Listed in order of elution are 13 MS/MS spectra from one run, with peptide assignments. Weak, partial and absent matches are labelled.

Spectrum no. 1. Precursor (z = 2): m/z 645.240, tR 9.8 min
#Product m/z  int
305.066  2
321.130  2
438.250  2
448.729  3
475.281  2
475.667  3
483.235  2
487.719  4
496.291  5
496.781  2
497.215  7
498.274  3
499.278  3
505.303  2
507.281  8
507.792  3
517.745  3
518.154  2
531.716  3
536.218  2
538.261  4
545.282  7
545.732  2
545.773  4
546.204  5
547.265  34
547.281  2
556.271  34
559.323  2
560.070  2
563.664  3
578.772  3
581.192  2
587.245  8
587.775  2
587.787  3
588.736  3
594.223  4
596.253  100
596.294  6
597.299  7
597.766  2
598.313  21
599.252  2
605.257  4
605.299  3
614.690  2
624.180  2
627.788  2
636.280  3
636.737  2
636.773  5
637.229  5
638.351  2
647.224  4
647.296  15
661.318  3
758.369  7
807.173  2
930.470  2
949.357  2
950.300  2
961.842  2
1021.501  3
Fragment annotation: p-H3PO4++ at 596.25 | y4 at 587.25 | b6-H3PO4 at 605.26 | p-NH3++ at 636.74 | b2 at 305.07
Assignment: HS(+79.97)ATPEDHC(+57.02)R, about even; alternatively HSAT(+79.97)PEDHC(+57.02)R, less likely
Same sequence; the site is what is uncertain.

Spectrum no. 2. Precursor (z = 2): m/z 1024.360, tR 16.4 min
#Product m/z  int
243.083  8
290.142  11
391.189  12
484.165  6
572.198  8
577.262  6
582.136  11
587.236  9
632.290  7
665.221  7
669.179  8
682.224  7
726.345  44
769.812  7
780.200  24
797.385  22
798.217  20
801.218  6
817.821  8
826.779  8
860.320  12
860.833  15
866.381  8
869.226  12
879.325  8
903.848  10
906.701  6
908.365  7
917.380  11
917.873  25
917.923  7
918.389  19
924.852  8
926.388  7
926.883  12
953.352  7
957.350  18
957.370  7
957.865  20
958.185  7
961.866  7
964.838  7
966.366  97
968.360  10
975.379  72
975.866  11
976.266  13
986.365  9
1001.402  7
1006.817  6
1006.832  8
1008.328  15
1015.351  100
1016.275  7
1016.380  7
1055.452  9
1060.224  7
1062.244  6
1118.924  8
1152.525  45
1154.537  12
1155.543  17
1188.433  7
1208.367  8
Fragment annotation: p-H2O++ at 1015.35 | y10 at 1152.53 | y6 at 726.35 | y7 at 797.39 | b7-H3PO4 at 798.22 | y3 at 391.19 | y15-H3PO4++ at 860.32 | y2 at 290.14 | b5-H3PO4 at 582.14 | y9 at 1055.45
Assignment: ETS(+79.97)DS(+79.97)SEPEEAPHTTDR, about even; alternatively ETS(+79.97)DSS(+79.97)EPEEAPHTTDR, less likely; alternatively ETSDS(+79.97)S(+79.97)EPEEAPHTTDR, less likely
Same sequence; the site is what is uncertain.

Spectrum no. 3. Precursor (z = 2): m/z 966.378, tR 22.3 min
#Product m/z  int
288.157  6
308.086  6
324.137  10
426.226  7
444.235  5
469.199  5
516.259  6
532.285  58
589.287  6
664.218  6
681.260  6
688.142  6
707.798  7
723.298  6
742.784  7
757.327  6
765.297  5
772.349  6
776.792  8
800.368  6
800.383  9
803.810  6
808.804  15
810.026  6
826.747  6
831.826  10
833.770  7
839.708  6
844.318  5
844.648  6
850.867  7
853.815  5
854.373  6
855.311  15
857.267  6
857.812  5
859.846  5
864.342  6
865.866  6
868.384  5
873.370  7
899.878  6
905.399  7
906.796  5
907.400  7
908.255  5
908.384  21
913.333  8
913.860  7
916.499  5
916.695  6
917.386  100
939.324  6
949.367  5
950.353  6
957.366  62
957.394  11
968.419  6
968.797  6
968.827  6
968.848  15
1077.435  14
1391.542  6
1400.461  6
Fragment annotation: p-H3PO4++ at 917.39 | p-H2O++ at 957.37 | y4 at 532.29 | b7 at 855.31 | y13++ at 808.80 | y9 at 1077.44 | y7 at 905.40 | b4-H2O at 426.23 | a3 at 288.16 | y6-H2O at 772.35 | b12 at 1400.46 | b7-H3PO4 at 757.33 | b4 at 444.24
Assignment: ESVKS(+79.97)EDGDDEEPPYR, highly likely

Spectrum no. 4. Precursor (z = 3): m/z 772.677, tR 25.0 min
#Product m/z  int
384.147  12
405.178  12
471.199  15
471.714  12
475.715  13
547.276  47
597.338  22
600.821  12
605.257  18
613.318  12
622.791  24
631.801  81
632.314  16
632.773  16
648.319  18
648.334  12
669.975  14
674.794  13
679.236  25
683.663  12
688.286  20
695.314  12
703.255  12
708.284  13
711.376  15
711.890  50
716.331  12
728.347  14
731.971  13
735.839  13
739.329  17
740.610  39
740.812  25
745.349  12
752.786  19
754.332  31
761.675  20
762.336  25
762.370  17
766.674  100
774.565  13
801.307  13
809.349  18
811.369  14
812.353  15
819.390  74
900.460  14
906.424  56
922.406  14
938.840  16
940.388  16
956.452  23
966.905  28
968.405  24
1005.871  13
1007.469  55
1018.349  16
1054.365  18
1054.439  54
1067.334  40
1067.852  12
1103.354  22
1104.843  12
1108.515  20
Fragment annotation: p-H2O+++ at 766.67 | y13++ at 631.80 | y8 at 819.39 | y9 at 906.42 | y10 at 1007.47 | b9 at 1054.44 | y5 at 547.28 | y15++ at 754.33 | b14-NH3++ at 740.81 | y13-H2O++ at 622.79 | b9-H3PO4 at 956.45 | b6-H3PO4 at 597.34 | y11 at 1108.52 | b7 at 809.35 | y7 at 762.37 | b8 at 940.39 | b7-H3PO4 at 711.38 | y16++ at 811.37 | y6 at 648.33 | y7-NH3 at 745.35 | b7++ at 405.18 | b6 at 695.31
Assignment: KS(+79.97)TGQLNMNPGTTSGNTATAER, more likely than not; alternatively KST(+79.97)GQLNMNPGTTSGNTATAER, less likely
Same sequence; the site is what is uncertain.

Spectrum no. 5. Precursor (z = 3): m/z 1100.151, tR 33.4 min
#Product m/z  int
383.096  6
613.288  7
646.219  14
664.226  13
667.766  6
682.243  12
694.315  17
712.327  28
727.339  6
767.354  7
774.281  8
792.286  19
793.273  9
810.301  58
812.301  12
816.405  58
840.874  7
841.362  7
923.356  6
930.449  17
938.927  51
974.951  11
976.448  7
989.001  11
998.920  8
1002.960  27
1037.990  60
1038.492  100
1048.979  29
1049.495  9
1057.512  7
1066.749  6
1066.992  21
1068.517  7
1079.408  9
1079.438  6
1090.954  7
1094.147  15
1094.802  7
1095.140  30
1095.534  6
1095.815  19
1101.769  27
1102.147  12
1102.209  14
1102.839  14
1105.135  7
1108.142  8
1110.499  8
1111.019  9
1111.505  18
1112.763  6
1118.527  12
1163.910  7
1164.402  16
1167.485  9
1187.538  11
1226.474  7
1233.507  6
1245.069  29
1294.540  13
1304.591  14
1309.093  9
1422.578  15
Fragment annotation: y21++ at 1038.49 | b7 at 810.30 | y7 at 816.41 | y18++ at 938.93 | y26++ at 1245.07 | b7-H3PO4 at 712.33 | y20++ at 1002.96 | y22++ at 1066.99 | b7-H2O at 792.29 | y8 at 930.45 | p-H2O+++ at 1094.15 | b15 at 1422.58 | y12 at 1304.59 | b13 at 1294.54 | b6-H2O at 664.23 | b6 at 682.24 | y10 at 1118.53 | y25-H2O++ at 1187.54 | y27++ at 1309.09 | b7-NH3 at 793.27 | y23++ at 1110.50 | y16++ at 840.87 | y15++ at 767.35 | b10 at 1079.44 | b3 at 383.10
Assignment: NTS(+79.97)PTTQPTASGAGAPVM(+15.99)TGAGESTNPENSELK, more likely than not; alternatively NT(+79.97)SPTTQPTASGAGAPVM(+15.99)TGAGESTNPENSELK, less likely
Same sequence; the site is what is uncertain.

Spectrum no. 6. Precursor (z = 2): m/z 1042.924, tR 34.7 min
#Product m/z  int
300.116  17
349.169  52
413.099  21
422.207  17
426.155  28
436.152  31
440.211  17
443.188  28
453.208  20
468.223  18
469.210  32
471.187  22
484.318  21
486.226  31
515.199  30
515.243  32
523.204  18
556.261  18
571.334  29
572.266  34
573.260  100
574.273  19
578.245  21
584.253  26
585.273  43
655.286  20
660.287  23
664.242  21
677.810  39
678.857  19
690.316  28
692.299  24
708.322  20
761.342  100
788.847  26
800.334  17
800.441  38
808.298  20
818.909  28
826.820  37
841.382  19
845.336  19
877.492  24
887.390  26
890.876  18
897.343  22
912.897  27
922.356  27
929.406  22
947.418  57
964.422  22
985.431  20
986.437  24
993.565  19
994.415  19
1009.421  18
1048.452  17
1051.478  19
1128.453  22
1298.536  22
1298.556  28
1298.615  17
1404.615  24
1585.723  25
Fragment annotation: y7 at 761.34 | y5 at 573.26 | y8 at 947.42 | y3 at 349.17 | y4-NH3 at 469.21 | y4 at 486.23 | y11 at 1298.56 | y16++ at 887.39 | y14 at 1585.72 | y6 at 660.29 | y8-H2O at 929.41 | b4 at 413.10 | y4-H2O at 468.22 | y9 at 1048.45
Assignment: S(+79.97)GSTSSLSYSTWTSSHSDK, about even; alternatively SGS(+79.97)TSSLSYSTWTSSHSDK, about even; alternatively SGSTSSLS(+79.97)YSTWTSSHSDK, less likely; alternatively SGSTS(+79.97)SLSYSTWTSSHSDK, less likely
Same sequence; the site is what is uncertain.

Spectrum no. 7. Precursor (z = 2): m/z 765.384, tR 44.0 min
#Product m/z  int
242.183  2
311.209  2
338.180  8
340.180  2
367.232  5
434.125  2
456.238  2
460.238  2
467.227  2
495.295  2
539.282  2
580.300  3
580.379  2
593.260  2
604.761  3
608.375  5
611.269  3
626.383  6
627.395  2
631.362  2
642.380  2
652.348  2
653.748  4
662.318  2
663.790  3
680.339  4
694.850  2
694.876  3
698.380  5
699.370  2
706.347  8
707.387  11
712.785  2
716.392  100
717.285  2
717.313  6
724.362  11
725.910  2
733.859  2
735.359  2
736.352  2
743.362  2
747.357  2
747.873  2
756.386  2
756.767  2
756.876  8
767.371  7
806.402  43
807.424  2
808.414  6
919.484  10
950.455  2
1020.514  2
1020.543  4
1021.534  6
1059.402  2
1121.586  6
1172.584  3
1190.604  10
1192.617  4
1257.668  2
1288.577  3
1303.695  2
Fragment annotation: p-H3PO4++ at 716.39 | y6 at 806.40 | b6 at 724.36 | y10-H3PO4 at 1190.60 | y7 at 919.48 | p-NH3++ at 756.88 | b6-H2O at 706.35 | y2 at 338.18 | y9 at 1121.59 | b6-H3PO4 at 626.38 | y8 at 1020.54 | y10 at 1288.58 | b5 at 611.27 | y4 at 580.30 | b2 at 242.18 | y3 at 467.23 | y11-H3PO4++ at 652.35 | b3-H3PO4 at 311.21 | b8 at 950.46 | b11-H3PO4 at 1257.67 | b5-H2O at 593.26 | y11-H3PO4 at 1303.70 | p-H2O++ at 756.39
Assignment: KLS(+79.97)TTLPEIEYR, almost certain

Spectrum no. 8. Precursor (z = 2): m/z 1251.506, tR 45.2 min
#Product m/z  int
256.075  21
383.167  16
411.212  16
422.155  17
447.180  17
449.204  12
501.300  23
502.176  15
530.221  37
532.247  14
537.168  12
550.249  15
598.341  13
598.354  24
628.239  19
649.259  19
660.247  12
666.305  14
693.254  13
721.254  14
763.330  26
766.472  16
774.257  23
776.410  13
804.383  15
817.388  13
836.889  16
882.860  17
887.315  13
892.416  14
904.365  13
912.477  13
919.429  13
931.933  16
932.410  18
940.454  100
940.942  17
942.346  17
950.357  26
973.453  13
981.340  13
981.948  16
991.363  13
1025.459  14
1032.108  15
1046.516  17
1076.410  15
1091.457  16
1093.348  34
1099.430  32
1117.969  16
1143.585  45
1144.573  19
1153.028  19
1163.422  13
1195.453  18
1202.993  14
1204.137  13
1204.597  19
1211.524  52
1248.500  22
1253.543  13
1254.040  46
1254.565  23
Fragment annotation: y10 at 1211.52 | b9 at 1093.35 | b5 at 550.25 | b5-H2O at 532.25
Assignment: EVFSSC(+57.02)SS(+79.97)EVVLSGDDEEYQR, less likely; alternatively EVFSSC(+57.02)S(+79.97)SEVVLSGDDEEYQR, less likely; alternatively EVFSS(+79.97)C(+57.02)SSEVVLSGDDEEYQR, less likely
Same sequence; the site is what is uncertain.

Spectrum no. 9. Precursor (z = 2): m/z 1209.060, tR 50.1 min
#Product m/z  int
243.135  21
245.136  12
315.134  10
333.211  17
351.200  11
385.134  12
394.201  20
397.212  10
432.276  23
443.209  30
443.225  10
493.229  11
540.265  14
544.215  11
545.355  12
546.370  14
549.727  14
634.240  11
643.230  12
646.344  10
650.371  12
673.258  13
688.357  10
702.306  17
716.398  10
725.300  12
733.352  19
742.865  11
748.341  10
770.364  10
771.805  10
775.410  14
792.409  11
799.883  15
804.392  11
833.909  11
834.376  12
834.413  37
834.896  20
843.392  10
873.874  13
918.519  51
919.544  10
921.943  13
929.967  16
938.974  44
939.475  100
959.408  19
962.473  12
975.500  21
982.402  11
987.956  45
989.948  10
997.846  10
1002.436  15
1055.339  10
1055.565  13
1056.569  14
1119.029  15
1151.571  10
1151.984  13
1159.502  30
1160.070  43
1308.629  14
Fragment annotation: y8 at 918.52 | y17++ at 987.96 | y17-H3PO4++ at 938.97 | p-H3PO4++ at 1160.07 | b4 at 443.21 | y4 at 432.28 | b2 at 243.14 | y3 at 333.21 | y9 iso1 at 1056.57 | b5 at 540.27 | y15-H2O++ at 873.87 | y9 at 1055.57 | y5 at 545.36 | y15-H3PO4++ at 833.91
Assignment: IEEAPLSPS(+79.97)ENDHPEFIVSVK, about even; alternatively IEEAPLS(+79.97)PSENDHPEFIVSVK, less likely
Same sequence; the site is what is uncertain.

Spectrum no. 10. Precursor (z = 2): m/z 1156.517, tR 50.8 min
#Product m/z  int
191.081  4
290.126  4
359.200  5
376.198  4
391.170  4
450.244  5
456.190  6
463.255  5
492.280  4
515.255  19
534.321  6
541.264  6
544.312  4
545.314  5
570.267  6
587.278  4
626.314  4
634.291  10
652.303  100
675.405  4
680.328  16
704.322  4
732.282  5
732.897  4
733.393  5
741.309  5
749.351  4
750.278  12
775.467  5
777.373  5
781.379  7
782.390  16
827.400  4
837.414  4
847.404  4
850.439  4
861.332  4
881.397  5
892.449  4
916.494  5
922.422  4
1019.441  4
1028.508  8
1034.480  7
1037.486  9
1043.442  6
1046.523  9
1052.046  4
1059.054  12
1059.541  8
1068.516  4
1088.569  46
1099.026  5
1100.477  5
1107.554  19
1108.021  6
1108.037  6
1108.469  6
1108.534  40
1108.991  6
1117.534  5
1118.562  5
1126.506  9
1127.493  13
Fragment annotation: b7-H3PO4 at 652.30 | y10 at 1088.57 | y6 at 680.33 | b7 at 750.28 | b11-H3PO4 at 1126.51 | y7 at 781.38 | b10 at 1043.44 | b5 at 456.19 | y14-H3PO4++ iso1 at 733.39 | b7-H2O at 732.28 | b8-H3PO4 at 749.35 | y14-H3PO4++ at 732.90
Assignment: HSSGSLT(+79.97)PPVT(+79.97)PPITPSSSFR, about even; alternatively HS(+79.97)SGSLTPPVT(+79.97)PPITPSSSFR, less likely; alternatively HSSGS(+79.97)LTPPVT(+79.97)PPITPSSSFR, less likely; alternatively HSS(+79.97)GSLTPPVT(+79.97)PPITPSSSFR, less likely
Same sequence; the site is what is uncertain.

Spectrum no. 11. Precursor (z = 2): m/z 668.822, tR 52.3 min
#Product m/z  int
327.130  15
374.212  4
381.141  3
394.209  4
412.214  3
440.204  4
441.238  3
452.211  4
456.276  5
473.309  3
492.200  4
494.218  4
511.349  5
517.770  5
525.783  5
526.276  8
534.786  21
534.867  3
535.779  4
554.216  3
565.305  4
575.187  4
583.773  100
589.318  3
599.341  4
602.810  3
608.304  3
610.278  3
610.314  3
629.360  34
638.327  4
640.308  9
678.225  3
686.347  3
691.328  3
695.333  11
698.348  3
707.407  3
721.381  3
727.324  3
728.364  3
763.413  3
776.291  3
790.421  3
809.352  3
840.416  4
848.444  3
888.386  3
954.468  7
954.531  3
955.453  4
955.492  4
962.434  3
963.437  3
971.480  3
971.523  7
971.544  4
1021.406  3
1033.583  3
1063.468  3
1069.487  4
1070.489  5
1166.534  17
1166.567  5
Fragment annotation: y10++ at 583.77 | y6-H3PO4 at 629.36 | y10-H3PO4++ at 534.79 | y10 at 1166.53 | internal-PDN at 327.13 | y5 at 640.31 | y9-H3PO4 at 971.52 | y8 at 954.47 | y9 iso1 at 1070.49 | y4-NH3 at 456.28 | y7 at 840.42 | y9 at 1069.49 | y6 at 727.32 | b9 at 963.44 | y4 at 473.31 | b6 at 610.31
Assignment: GLPDNISS(+79.97)VLNK, more likely than not; alternatively GLPDNIS(+79.97)SVLNK, less likely
Same sequence; the site is what is uncertain.

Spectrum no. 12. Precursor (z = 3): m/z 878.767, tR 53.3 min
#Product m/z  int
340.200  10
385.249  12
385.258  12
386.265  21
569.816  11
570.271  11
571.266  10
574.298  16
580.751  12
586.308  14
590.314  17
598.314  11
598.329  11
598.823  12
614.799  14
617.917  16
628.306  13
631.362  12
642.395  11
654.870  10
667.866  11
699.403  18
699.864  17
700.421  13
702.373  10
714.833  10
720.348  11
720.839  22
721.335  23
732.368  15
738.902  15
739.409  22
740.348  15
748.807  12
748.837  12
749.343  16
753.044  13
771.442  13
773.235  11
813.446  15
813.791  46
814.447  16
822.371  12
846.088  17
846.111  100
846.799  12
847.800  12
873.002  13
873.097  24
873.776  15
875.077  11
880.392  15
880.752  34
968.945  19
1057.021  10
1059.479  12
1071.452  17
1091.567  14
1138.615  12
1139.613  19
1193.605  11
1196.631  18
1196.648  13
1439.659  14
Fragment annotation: p-NH3+++ at 873.10 | b12++ iso1 at 749.34 | b12-NH3++ at 740.35 | b11 at 1439.66 | b12++ at 748.84 | y9 at 1138.62 | b11++ at 720.35 | y9++ at 569.82 | y10++ at 598.33 | b9++ at 570.27
Assignment: HKELQM(+15.99)EQVYHGLMERYLSVK, about even

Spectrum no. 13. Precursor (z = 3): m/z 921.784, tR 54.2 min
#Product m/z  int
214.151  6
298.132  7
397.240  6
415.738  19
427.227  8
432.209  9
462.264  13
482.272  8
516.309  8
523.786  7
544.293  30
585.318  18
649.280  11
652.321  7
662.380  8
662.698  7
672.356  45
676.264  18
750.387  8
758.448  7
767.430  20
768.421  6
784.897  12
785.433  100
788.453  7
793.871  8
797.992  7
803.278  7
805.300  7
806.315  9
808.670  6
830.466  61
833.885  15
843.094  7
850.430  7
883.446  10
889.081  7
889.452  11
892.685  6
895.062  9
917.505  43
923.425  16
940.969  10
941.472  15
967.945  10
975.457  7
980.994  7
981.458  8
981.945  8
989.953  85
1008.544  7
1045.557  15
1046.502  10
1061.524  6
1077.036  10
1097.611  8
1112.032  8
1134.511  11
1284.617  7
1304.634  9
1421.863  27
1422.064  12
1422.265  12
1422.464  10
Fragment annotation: b7 at 785.43 | y18++ at 989.95 | y8 at 830.47 | b6 at 672.36 | y9 at 917.51 | b5 at 544.29 | b7-H2O at 767.43 | y8++ at 415.74 | internal-PSQS(+79.97)PV at 676.26 | y18-H3PO4++ iso1 at 941.47 | y15++ at 833.89 | y10 at 1045.56 | y4 at 462.26 | y15-H3PO4++ at 784.90 | y19++ at 1046.50 | y18-H3PO4++ at 940.97 | y6 at 662.38 | y18-NH3++ at 981.46 | y14++ at 750.39 | y12++ at 652.32 | b7-NH3 at 768.42 | y20-H3PO4++ at 1061.52
Assignment: VTTEIQLPSQS(+79.97)PVEEQSPASLSSLR, highly likely

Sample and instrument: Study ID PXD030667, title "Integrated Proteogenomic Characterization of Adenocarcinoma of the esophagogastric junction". Biological source: Homo sapiens. The proteins underwent trypsin digestion. Source instrument: autoflex.